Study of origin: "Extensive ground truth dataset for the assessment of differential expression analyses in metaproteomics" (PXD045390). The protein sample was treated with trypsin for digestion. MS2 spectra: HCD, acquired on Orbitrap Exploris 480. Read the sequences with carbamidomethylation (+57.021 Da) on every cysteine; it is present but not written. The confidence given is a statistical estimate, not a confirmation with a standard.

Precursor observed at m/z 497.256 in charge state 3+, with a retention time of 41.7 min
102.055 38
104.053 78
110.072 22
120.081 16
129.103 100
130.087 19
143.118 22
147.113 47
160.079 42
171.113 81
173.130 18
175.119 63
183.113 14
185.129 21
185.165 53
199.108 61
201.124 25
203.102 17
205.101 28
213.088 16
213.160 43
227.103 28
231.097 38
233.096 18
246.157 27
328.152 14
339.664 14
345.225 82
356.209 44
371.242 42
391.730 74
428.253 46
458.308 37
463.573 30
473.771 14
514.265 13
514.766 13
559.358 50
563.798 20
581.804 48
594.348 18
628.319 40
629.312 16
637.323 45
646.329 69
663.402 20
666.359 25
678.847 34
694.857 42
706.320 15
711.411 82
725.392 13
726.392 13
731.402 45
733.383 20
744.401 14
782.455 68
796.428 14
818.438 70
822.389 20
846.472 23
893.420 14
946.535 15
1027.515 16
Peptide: TPETDKSGDTLVAR
Match confidence: confident
Modified residues: none
Taxon: Rhizobium johnstonii
Residues whose order the peaks leave open: T4-D5, G8-D9
Matched peaks:
* 102.055 = immonium E
* 171.113 = a2
* 175.119 = y1
* 199.108 = b2
* 246.157 = y2
* 328.152 = b3
* 345.225 = y3
* 458.308 = y4
* 463.573 = y13³⁺
* 473.771 = y9²⁺
* 559.358 = y5
* 581.804 = y11²⁺
* 637.323 = y12-H2O²⁺
* 646.329 = y12²⁺
* 694.857 = y13²⁺
* 731.402 = y7
* 818.438 = y8
* 946.535 = y9